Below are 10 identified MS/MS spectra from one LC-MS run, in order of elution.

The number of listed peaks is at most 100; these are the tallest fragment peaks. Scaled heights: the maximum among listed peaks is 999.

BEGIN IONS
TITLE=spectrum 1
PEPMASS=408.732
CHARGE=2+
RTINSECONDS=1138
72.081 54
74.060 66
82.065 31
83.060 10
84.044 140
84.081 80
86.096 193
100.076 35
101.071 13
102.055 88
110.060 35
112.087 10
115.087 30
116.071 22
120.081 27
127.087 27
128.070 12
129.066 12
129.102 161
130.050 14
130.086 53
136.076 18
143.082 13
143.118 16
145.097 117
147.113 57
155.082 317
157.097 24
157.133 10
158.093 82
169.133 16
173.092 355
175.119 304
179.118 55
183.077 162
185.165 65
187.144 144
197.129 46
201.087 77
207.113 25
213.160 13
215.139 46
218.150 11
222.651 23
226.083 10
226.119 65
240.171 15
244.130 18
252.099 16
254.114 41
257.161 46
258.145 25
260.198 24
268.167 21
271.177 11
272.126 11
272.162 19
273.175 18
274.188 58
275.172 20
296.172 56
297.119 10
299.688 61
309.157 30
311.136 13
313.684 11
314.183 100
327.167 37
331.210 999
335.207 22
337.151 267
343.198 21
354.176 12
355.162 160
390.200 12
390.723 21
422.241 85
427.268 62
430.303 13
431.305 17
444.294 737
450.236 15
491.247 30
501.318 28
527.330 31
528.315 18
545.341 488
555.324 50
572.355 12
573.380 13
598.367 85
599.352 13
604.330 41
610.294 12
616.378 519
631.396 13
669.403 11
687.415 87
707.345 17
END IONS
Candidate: EAATLGVR
Probability correct: 99%
Peaks accounted for: 331.210 is y3+, 444.294 is y4+, 616.378 is y6+, 545.341 is y5+, 173.092 is a2+, 175.119 is y1+, 86.096 is imm. L/I, 183.077 is b2-H2O+, 129.102 is GV-CO internal, 355.162 is b4-H2O+, 187.144 is TL-CO internal, 84.044 is imm. E-H2O, 314.183 is y3-NH3+, 102.055 is a1+, 687.415 is y7+, 598.367 is y6-H2O+, 158.093 is y1-NH3+, 201.087 is b2+, 74.060 is imm. T, 427.268 is y4-NH3+, 299.688 is y6-H2O++, 274.188 is y2+, 72.081 is imm. V, 197.129 is TL-H2O internal, 215.139 is TL internal, 257.161 is y2-NH3+, 254.114 is b3-H2O+, 527.330 is y5-H2O+, 115.087 is AA-CO internal, 157.097 is GV internal, 222.651 is y4++, 335.207 is y7-H2O++, 343.198 is ATLG internal, 272.162 is TLG internal, 273.175 is y5++, 244.130 is a3+, 528.315 is y5-NH3+, 143.082 is AA internal, 599.352 is y6-NH3+, 272.126 is b3+, 669.403 is y7-H2O+, 112.087 is imm. R-NH3

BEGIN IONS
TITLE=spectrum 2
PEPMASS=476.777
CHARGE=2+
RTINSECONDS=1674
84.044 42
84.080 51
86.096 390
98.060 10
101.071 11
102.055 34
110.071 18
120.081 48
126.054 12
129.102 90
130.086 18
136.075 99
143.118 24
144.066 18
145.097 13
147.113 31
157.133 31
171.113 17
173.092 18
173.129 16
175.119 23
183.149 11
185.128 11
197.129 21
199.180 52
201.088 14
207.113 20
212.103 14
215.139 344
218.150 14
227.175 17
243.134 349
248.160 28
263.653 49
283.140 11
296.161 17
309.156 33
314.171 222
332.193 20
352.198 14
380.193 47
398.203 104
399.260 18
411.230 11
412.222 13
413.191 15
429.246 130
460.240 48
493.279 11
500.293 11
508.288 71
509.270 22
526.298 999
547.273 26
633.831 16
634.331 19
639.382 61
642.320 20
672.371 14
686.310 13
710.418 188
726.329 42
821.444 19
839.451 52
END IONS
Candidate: LEALPPNAK
Probability correct: 99%
Peaks accounted for: 526.298 is y5+, 86.096 is imm. L/I, 243.134 is b2+, 215.139 is a2+, 314.171 is b3+, 710.418 is y7+, 429.246 is y4+, 129.102 is y1-H2O+, 639.382 is y6+, 84.080 is imm. K-NH3, 263.653 is y5++, 380.193 is PPNA internal, 84.044 is imm. E-H2O, 102.055 is imm. E, 309.156 is PPN internal, 147.113 is y1+, 157.133 is AL-CO internal, 509.270 is y5-NH3+, 332.193 is y3+, 821.444 is y8-H2O+, 130.086 is y1-NH3+, 173.092 is EA-CO internal, 296.161 is b3-H2O+, 201.088 is EA internal, 212.103 is PN internal, 218.150 is y2+, 412.222 is y4-NH3+, 283.140 is PNA internal, 411.230 is y8-H2O++, 185.128 is AL internal

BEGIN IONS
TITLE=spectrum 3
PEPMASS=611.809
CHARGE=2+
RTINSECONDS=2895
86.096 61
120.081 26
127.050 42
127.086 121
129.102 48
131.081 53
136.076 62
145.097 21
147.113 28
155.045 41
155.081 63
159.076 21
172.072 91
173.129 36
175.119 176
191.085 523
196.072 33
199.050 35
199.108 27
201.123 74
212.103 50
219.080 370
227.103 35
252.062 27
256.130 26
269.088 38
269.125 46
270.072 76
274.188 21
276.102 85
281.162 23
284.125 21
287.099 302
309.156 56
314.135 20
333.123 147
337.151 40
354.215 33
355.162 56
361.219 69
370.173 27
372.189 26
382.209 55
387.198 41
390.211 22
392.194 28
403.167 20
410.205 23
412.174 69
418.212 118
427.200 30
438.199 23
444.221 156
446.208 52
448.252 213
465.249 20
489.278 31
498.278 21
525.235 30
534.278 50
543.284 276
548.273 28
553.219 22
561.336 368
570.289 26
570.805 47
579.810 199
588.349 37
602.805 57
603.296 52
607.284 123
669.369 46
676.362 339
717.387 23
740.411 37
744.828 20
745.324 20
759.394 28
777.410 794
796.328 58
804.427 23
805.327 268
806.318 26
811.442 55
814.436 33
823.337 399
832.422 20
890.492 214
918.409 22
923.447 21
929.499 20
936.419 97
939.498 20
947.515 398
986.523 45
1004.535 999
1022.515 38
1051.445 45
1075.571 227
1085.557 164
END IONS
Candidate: M(ox)AGGLTDLSSVR
Probability correct: 99%
Peaks accounted for: 1004.535 is y10+, 777.410 is y7+, 191.085 is a2+, 947.515 is y9+, 219.080 is b2+, 561.336 is y5+, 676.362 is y6+, 1075.571 is y11+, 890.492 is y8+, 448.252 is y4+, 579.810 is p-CH4SO++, 175.119 is y1+, 333.123 is b4+, 418.212 is a5+, 276.102 is b3+, 201.123 is LS internal, 361.219 is y3+, 155.081 is b2-CH4SO+, 86.096 is imm. L/I, 602.805 is p-H2O++, 382.209 is b5-CH4SO+, 446.208 is b5+, 603.296 is p-NH3++, 212.103 is b3-CH4SO+, 269.125 is b4-CH4SO+, 986.523 is y10-H2O+, 173.129 is LS-CO internal, 759.394 is y7-H2O+, 274.188 is y2+, 929.499 is y9-H2O+

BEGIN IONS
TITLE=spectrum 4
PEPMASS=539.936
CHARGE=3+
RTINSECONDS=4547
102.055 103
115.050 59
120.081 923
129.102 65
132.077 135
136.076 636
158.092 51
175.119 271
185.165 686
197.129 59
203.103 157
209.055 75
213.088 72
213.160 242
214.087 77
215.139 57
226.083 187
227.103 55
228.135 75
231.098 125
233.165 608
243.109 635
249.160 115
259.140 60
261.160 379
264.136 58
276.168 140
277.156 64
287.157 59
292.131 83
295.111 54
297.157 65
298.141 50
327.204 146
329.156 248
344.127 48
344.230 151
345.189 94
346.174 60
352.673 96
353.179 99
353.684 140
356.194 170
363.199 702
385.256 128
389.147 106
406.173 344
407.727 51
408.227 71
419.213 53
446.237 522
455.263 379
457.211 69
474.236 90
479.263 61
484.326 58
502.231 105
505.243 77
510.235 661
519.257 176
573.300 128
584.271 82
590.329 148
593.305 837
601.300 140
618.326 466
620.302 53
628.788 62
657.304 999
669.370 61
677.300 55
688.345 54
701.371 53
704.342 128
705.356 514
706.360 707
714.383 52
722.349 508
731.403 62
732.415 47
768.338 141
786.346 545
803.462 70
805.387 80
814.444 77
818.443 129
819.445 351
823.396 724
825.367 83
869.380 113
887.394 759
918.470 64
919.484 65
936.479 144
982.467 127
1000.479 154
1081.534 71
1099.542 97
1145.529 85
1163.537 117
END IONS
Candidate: VLNQYLTEFM(ox)STR
Probability correct: 99%
Peaks accounted for: 657.304 is y5+, 120.081 is imm. F, 593.305 is y5-CH4SO+, 887.394 is y7+, 823.396 is y7-CH4SO+, 363.199 is y3+, 185.165 is a2+, 510.235 is y4+, 136.076 is imm. Y, 243.109 is NQ internal, 786.346 is y6+, 446.237 is y4-CH4SO+, 722.349 is y6-CH4SO+, 618.326 is b5+, 455.263 is b4+, 406.173 is NQY internal, 175.119 is y1+, 329.156 is y5++, 213.160 is b2+, 519.257 is LNQY internal, 356.194 is LNQ internal, 203.103 is TE-CO internal, 1000.479 is y8+, 590.329 is a5+, 327.204 is b3+, 936.479 is y8-CH4SO+, 768.338 is y6-H2O+, 276.168 is y2+, 601.300 is b5-NH3+, 982.467 is y8-H2O+, 231.098 is TE internal, 1163.537 is y9+, 249.160 is YL-CO internal, 869.380 is y7-H2O+, 102.055 is imm. E, 1099.542 is y9-CH4SO+, 345.189 is y3-H2O+, 1145.529 is y9-H2O+, 292.131 is QY internal, 814.444 is b7-H2O+, 228.135 is LN internal, 213.088 is TE-H2O internal, 297.157 is y5-CH4SO++, 277.156 is YL internal, 731.403 is b6+, 259.140 is y2-NH3+, 346.174 is y3-NH3+, 197.129 is LT-H2O internal, 264.136 is QY-CO internal, 215.139 is LT internal, 295.111 is FM(ox) internal, 714.383 is b6-NH3+, 158.092 is y1-NH3+

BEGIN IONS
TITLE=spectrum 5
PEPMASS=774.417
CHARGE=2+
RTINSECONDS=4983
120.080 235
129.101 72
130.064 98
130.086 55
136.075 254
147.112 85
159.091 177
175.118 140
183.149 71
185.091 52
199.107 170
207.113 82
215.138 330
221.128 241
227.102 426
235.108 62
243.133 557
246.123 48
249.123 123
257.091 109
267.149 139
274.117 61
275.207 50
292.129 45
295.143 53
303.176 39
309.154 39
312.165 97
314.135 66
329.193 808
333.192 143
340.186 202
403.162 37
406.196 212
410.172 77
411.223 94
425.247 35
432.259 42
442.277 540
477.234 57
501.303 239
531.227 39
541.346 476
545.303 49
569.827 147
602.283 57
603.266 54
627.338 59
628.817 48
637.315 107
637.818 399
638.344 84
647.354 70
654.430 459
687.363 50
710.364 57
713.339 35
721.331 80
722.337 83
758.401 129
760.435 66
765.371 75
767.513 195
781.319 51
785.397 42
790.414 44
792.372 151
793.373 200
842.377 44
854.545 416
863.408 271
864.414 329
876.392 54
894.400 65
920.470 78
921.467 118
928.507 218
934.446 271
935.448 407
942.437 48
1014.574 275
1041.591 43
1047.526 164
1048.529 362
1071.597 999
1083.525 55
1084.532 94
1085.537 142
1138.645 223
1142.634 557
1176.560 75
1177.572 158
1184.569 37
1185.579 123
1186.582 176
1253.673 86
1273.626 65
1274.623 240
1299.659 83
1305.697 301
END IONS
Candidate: LEYAGC(cam)SLIVLPGR
Probability correct: 99%
Peaks accounted for: 1071.597 is y10+, 329.193 is y3+, 1142.634 is y11+, 243.133 is b2+, 442.277 is y4+, 541.346 is y5+, 654.430 is y6+, 854.545 is y8+, 215.138 is a2+, 1305.697 is y12+, 1014.574 is y9+, 136.075 is imm. Y, 406.196 is b3+, 767.513 is y7+, 175.118 is y1+, 312.165 is y3-NH3+, 207.113 is YA-CO internal, 894.400 is b8+, 235.108 is YA internal, 477.234 is b4+, 876.392 is b8-H2O+, 781.319 is b7+, 292.129 is YAG internal, 425.247 is y4-NH3+
Likely also present: WSPELAAAC(cam)EVWK/2 at m/z 773.87, with 147.112 is y1+, 274.117 is b2+, 333.192 is y2+, 432.259 is y3+, 721.331 is y5+, 792.372 is y6+, 863.408 is y7+, 934.446 is y8+, 1047.526 is y9+, 1273.626 is y11+

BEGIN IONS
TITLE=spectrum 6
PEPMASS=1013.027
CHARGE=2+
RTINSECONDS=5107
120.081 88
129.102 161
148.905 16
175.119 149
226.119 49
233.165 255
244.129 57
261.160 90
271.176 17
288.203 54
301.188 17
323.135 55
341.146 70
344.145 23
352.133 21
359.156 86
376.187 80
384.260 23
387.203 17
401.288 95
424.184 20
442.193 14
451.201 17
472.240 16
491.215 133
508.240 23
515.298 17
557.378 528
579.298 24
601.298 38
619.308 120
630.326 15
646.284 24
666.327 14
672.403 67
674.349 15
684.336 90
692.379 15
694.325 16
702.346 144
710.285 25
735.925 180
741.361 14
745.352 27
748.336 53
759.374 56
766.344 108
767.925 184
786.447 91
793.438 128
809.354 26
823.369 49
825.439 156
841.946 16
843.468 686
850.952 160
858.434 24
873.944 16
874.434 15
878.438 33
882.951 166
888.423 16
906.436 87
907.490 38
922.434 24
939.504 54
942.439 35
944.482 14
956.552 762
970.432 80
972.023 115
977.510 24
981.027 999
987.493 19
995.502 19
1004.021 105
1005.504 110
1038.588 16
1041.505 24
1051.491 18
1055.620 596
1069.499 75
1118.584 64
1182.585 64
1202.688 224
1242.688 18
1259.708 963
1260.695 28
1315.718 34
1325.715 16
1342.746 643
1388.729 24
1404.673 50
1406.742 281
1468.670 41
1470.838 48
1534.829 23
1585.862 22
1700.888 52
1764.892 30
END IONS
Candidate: FIDDKM(ox)GFVLGNDGVLLR
Probability correct: 99%
Peaks accounted for: 981.027 is p-CH4SO++, 1259.708 is y12+, 956.552 is y9+, 843.468 is y8+, 1342.746 is y13-CH4SO+, 1055.620 is y10+, 557.378 is y5+, 1406.742 is y13+, 233.165 is a2+, 1202.688 is y11+, 767.925 is y14++, 735.925 is y14-CH4SO++, 882.951 is y16++, 850.952 is y16-CH4SO++, 825.439 is y15++, 175.119 is y1+, 702.346 is b6-CH4SO+, 491.215 is b4+, 793.438 is y15-CH4SO++, 619.308 is b5+, 1005.504 is b9-CH4SO+, 766.344 is b6+, 1004.021 is p-H2O++, 401.288 is y3+, 786.447 is y7+, 261.160 is b2+, 120.081 is imm. F, 906.436 is b8-CH4SO+, 359.156 is DDK internal, 970.432 is b8+, 376.187 is b3+, 1069.499 is b9+, 672.403 is y6+, 1118.584 is b10-CH4SO+, 1182.585 is b10+, 244.129 is DK internal, 288.203 is y2+, 748.336 is b6-H2O+, 1700.888 is y16-CH4SO+, 1404.673 is b13-CH4SO+, 823.369 is b7+, 1470.838 is y14-CH4SO+, 1468.670 is b13+, 601.298 is b5-H2O+, 942.439 is a8+, 1764.892 is y16+, 1388.729 is y13-H2O+, 1041.505 is a9+, 1534.829 is y14+, 344.145 is IDD internal, 384.260 is y3-NH3+, 1585.862 is y15-CH4SO+, 352.133 is M(ox)GF internal, 1242.688 is y12-NH3+, 1051.491 is b9-H2O+, 451.201 is M(ox)GFV internal, 271.176 is y2-NH3+, 1038.588 is y10-NH3+, 873.944 is y16-H2O++, 472.240 is IDDK internal, 874.434 is y16-NH3++

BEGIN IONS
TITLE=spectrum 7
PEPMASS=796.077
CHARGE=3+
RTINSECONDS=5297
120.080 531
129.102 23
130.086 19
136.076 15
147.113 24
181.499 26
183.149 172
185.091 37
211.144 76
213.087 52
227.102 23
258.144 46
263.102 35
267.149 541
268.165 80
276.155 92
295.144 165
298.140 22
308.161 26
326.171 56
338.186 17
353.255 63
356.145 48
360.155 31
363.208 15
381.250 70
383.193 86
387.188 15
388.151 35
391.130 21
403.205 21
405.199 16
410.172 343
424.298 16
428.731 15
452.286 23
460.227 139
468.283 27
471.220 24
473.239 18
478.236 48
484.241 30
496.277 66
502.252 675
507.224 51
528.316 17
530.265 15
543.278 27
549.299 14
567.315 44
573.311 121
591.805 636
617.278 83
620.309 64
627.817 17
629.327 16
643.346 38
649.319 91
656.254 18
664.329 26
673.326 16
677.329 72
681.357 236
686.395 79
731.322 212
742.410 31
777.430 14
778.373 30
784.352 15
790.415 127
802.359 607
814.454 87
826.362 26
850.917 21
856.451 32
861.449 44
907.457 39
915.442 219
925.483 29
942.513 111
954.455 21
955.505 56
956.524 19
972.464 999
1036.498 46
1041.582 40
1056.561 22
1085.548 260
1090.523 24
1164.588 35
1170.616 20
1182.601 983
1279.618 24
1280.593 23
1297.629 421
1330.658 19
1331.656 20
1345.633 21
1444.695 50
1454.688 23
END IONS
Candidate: DTVGKQINVTC(cam)EVQQLLGNNR
Probability correct: 90%
Peaks accounted for: 460.227 is y4+, 573.311 is y5+, 942.513 is y8+, 814.454 is y7+, 686.395 is y6+, 1444.695 is b13+, 1041.582 is y9+, 907.457 is b16++, 856.451 is b8+, 742.410 is b7+, 484.241 is b5-NH3+, 778.373 is b14-NH3++, 925.483 is y8-NH3+, 1056.561 is b10+, 298.140 is b3-H2O+, 850.917 is b15++, 403.205 is y3+, 1345.633 is b12+, 1170.616 is y10+, 1331.656 is y11+ 13C, 1330.658 is y11+, 673.326 is b12++, 629.327 is b6+, 428.731 is b8++
Likely also present: FFDPLGLANDPEEK/2 at m/z 796.39, with 147.113 is y1+, 276.155 is y2+, 295.144 is b2+, 405.199 is y3+, 410.172 is b3+, 502.252 is y4+, 507.224 is b4+, 617.278 is y5+, 620.309 is b5+, 677.329 is b6+, 731.322 is y6+, 790.415 is b7+, 802.359 is y7+, 861.449 is b8+, 915.442 is y8+, 972.464 is y9+, 1085.548 is y10+, 1090.523 is b10+, 1182.601 is y11+, 1297.629 is y12+

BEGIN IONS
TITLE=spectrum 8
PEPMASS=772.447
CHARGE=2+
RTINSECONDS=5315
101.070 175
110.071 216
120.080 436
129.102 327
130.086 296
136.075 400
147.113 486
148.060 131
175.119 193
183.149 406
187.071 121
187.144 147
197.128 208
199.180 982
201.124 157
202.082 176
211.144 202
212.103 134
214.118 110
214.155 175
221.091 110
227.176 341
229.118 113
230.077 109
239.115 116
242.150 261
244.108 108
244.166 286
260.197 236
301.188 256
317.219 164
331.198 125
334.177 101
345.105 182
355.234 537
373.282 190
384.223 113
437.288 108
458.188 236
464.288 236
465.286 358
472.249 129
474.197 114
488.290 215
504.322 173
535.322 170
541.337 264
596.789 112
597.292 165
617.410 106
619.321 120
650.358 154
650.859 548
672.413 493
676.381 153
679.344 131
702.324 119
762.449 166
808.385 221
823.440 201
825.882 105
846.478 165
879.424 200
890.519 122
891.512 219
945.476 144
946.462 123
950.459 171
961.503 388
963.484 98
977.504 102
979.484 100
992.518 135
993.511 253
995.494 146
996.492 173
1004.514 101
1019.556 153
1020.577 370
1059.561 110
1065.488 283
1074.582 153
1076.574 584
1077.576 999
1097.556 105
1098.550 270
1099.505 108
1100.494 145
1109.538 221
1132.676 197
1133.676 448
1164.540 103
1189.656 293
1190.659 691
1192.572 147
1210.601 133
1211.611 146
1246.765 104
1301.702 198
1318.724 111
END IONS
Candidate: LLQIGEQNLAFGLK
Probability correct: 99%
Peaks accounted for: 199.180 is a2+, 1076.574 is y10+, 650.859 is y12-NH3++, 355.234 is b3+, 147.113 is y1+, 120.080 is imm. F, 227.176 is b2+, 129.102 is y1-H2O+, 130.086 is y1-NH3+, 1189.656 is y11+, 260.197 is y2+, 464.288 is y4+, 101.070 is imm. Q, 535.322 is y5+, 762.449 is y7+, 317.219 is y3+, 650.358 is y12-H2O++, 1019.556 is y9+, 890.519 is y8+, 1059.561 is y10-NH3+

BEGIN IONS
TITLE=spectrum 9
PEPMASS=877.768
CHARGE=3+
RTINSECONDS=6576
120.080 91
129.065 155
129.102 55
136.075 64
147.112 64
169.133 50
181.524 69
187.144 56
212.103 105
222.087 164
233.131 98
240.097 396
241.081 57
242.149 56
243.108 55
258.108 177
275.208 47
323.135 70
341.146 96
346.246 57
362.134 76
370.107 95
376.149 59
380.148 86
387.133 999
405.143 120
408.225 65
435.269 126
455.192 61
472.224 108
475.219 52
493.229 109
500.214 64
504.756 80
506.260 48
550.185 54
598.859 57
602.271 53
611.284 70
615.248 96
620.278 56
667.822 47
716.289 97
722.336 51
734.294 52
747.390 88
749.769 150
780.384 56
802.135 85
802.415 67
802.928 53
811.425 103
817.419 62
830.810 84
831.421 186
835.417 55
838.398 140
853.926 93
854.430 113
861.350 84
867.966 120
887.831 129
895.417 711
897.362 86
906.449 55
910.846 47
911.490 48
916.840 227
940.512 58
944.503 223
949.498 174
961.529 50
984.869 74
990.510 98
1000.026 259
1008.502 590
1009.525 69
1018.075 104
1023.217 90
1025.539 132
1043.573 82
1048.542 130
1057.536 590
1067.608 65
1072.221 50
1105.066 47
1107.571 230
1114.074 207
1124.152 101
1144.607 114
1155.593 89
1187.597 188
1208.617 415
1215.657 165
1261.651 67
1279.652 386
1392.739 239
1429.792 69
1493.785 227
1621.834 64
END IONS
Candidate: EQM(ox)IDTYLQTLATVLGSM(ox)EEAKK
Probability correct: 99%
Peaks accounted for: 387.133 is b3-H2O+, 895.417 is y8+, 1057.536 is y19++, 1008.502 is y9+, 1208.617 is y11+, 240.097 is b2-H2O+, 1279.652 is y12+, 1000.026 is y18++, 1392.739 is y13+, 1107.571 is y10+, 1493.785 is y14+, 944.503 is y9-CH4SO+, 1114.074 is y20++, 1187.597 is y21++, 831.421 is y8-CH4SO+, 258.108 is b2+, 949.498 is y17++, 1215.657 is y12-CH4SO+, 838.398 is y7+, 1025.539 is y19-CH4SO++, 405.143 is b3+, 867.966 is y16++, 493.229 is IDTY internal, 811.425 is y15++, 716.289 is b6-H2O+, 341.146 is b3-CH4SO+, 615.248 is b5-H2O+, 1155.593 is y21-CH4SO++, 747.390 is y14++, 897.362 is b7+, 1043.573 is y10-CH4SO+, 504.756 is y9++, 1429.792 is y14-CH4SO+, 1261.651 is y12-H2O+, 802.415 is y15-H2O++, 500.214 is b4-H2O+, 136.075 is imm. Y, 147.112 is y1+, 1621.834 is y15+, 346.246 is y3+, 241.081 is b2-NH3+, 242.149 is LQ internal, 129.102 is y1-H2O+, 734.294 is b6+, 506.260 is TYLQ internal, 1105.066 is y20-H2O++, 275.208 is y2+

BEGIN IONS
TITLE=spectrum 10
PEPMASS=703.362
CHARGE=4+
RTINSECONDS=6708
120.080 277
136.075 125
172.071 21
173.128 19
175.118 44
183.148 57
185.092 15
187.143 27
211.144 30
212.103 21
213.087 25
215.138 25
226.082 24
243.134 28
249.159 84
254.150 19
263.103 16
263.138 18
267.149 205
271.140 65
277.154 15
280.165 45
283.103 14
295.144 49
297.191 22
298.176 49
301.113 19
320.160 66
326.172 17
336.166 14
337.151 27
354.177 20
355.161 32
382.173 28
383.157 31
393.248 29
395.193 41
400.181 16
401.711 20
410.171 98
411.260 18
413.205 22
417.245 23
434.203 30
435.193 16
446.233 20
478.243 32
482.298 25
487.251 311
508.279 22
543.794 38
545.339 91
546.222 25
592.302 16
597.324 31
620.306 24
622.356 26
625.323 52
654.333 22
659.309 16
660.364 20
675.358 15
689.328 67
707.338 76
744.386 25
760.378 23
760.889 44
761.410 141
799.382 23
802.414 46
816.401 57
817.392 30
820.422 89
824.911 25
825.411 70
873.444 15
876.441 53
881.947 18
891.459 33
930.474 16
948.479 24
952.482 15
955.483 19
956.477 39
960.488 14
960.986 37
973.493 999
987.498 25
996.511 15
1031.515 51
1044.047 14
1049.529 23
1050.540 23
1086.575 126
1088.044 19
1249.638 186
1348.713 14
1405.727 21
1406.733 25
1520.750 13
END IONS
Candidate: FFDPLSLAGTIENGVYIPDTDKLER
Probability correct: 99%
Peaks accounted for: 973.493 is y8+, 487.251 is y8++, 120.080 is imm. F, 267.149 is a2+, 1249.638 is y10+, 761.410 is y6+, 1086.575 is y9+, 136.075 is imm. Y, 410.171 is b3+, 545.339 is y4+, 820.422 is b7+, 249.159 is YI-CO internal, 707.338 is b6+, 689.328 is b6-H2O+, 320.160 is GVY internal, 271.140 is NGV internal, 183.148 is PL-CO internal, 816.401 is y14-NH3++, 876.441 is y7+, 625.323 is y10++, 1031.515 is b10-H2O+, 295.144 is b2+, 298.176 is PLS internal, 802.414 is b7-H2O+, 280.165 is PLS-H2O internal, 175.118 is y1+, 543.794 is y9++, 891.459 is b8+, 478.243 is y8-H2O++, 434.203 is NGVY internal, 211.144 is PL internal, 382.173 is a3+, 243.134 is IE internal, 187.143 is TI-CO internal, 215.138 is TI internal, 213.087 is DP internal, 482.298 is PLSLA internal, 744.386 is y6-NH3+, 824.911 is y14++, 987.498 is y18-NH3++, 620.306 is b5+, 948.479 is b9+, 1050.540 is b10+ 13C, 1049.529 is b10+, 417.245 is y3+, 413.205 is DPLS internal, 172.071 is NG internal, 660.364 is y5+, 955.483 is y8-H2O+, 301.113 is ENG internal, 263.138 is VY internal, 411.260 is PLSL internal, 326.172 is DPL internal, 930.474 is b9-H2O+, 400.181 is ENGV internal, 263.103 is FD internal, 185.092 is DP-CO internal, 277.154 is YI internal, 873.444 is b8-H2O+, 1348.713 is y11+, 960.488 is y17++, 283.103 is ENG-H2O internal

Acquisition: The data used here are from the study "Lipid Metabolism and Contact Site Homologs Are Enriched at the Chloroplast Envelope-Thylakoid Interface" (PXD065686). Organism(s): Lathyrus oleraceus. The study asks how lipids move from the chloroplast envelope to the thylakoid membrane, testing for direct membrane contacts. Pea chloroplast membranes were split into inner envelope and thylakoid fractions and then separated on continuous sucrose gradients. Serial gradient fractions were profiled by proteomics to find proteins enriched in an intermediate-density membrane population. The sample: material: chloroplast membrane fraction; extract: sucrose gradient membrane fraction, in-gel tryptic digest. enzyme=trypsin. What were the spectra measured on? Orbitrap Eclipse.